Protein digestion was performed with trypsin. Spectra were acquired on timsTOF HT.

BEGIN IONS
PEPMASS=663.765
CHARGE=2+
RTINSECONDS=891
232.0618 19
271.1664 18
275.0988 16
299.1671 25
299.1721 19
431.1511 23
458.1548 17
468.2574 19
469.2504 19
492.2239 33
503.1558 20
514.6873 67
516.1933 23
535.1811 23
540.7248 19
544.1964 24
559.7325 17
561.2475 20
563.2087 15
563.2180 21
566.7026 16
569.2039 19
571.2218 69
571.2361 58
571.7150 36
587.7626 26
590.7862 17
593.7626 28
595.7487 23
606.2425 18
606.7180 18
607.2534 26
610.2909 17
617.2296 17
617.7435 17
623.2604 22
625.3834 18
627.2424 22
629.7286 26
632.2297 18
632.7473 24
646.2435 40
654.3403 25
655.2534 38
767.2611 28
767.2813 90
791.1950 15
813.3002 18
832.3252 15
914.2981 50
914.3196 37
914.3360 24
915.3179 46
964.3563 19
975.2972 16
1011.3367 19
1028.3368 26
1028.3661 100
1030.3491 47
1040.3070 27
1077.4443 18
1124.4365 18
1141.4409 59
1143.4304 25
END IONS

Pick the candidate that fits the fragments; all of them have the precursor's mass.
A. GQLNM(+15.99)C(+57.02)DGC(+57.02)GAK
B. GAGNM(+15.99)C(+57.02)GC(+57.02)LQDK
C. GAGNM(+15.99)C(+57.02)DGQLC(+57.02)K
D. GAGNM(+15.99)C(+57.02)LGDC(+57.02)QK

A, which is GQLNM(+15.99)C(+57.02)DGC(+57.02)GAK.

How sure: near certain, 99%
Peak assignments: 492.2239 y5 | 607.2534 y6 | 767.2813 y7 | 914.3196 y8 | 1028.3661 y9 | 514.6873 y9^2 | 1141.4409 y10 | 571.2218 y10^2 | 299.1721 b3 | 1011.3367 y9-NH3 | 1077.4443 y10-CH4SO | 1124.4365 y10-NH3 | 655.2534 precursor-NH3^2